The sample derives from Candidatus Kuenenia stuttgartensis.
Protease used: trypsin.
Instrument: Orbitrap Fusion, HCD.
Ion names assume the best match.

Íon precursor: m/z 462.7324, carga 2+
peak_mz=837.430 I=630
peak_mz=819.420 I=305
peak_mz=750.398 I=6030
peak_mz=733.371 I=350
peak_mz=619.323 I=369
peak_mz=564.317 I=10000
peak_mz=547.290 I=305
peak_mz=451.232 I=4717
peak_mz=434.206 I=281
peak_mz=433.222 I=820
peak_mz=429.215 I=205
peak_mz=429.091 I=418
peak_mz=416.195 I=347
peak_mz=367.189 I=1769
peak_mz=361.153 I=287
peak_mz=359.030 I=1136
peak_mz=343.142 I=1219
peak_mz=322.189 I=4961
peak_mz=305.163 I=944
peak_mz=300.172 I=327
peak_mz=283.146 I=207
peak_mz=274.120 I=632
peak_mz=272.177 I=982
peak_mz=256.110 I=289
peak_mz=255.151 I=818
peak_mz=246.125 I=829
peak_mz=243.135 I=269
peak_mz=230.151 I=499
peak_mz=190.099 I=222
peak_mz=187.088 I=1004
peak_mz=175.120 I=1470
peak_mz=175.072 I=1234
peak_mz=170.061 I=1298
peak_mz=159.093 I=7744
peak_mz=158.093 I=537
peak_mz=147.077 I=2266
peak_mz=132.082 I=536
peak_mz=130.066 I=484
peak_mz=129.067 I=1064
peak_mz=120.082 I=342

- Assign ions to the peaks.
  m/z 120.082: Imm-F
m/z 147.077: a2
m/z 158.093: y1-NH3
m/z 159.093: Imm-W
m/z 175.072: b2
m/z 175.120: y1
m/z 243.135: LE internal
m/z 246.125: SW-CO internal
m/z 256.110: SW-H2O internal
m/z 272.177: WL-CO internal
m/z 274.120: SW internal
m/z 300.172: WL internal
m/z 305.163: y2-NH3
m/z 322.189: y2
m/z 343.142: b3-H2O
m/z 361.153: b3
m/z 367.189: y5-NH3++
m/z 429.215: WLE internal
m/z 433.222: y3-H2O
m/z 434.206: y3-NH3
m/z 451.232: y3
m/z 547.290: y4-NH3
m/z 564.317: y4
m/z 733.371: y5-NH3
m/z 750.398: y5
m/z 819.420: y6-H2O
m/z 837.430: y6

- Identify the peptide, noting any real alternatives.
  1. SSWLEFR | near certain

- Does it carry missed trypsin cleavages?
  None.